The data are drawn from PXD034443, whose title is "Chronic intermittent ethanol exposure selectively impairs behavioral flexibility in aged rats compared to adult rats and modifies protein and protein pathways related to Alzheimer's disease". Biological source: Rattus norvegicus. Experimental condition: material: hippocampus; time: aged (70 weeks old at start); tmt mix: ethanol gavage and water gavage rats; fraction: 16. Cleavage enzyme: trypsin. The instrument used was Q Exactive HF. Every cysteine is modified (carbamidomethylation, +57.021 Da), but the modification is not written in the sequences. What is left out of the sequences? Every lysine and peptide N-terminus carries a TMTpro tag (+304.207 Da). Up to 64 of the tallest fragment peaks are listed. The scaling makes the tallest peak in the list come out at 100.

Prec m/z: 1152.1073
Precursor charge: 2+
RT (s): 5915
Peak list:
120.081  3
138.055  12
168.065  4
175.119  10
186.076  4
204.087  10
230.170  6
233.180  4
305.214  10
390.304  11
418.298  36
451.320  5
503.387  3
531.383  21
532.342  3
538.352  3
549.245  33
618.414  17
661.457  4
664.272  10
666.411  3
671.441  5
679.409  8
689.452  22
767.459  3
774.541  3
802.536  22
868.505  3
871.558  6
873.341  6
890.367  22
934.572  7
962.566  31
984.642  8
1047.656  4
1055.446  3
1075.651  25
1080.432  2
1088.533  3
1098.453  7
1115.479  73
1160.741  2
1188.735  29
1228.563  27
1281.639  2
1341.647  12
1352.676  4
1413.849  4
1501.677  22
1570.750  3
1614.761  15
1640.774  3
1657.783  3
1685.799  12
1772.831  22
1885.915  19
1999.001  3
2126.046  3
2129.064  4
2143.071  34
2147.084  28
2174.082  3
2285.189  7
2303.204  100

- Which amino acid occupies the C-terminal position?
  R (arginine).

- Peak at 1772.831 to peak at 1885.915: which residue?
  Between the peaks lies a gap of 113.084, matching leucine or isoleucine (L/I), for which the residue mass is 113.084.

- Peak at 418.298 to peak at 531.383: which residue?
  The gap amounts to 113.085; the matching residue is leucine or isoleucine (L/I) at residue mass 113.084.

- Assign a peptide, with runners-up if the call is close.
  {"LLSALCILPQPEDMNER": 0.99}

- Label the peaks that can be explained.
  175.12: y1, 549.25: y4, 664.27: y5, 890.37: y7, 1115.48: y9, 1228.56: y10, 1341.65: y11, 1501.68: y12, 1614.76: y13, 1685.80: y14, 1772.83: y15, 1885.92: y16, 418.30: b1, 531.38: b2, 618.41: b3, 689.45: b4, 802.54: b5, 962.57: b6, 1075.65: b7, 1188.74: b8, 1413.85: b10, 873.34: y7-NH3, 1098.45: y9-NH3, 671.44: b4-H2O, 390.30: a1, 503.39: a2, 661.46: a4, 774.54: a5, 934.57: a6, 1047.66: a7, 1160.74: a8, 2303.20: precursor, 305.21: intact tag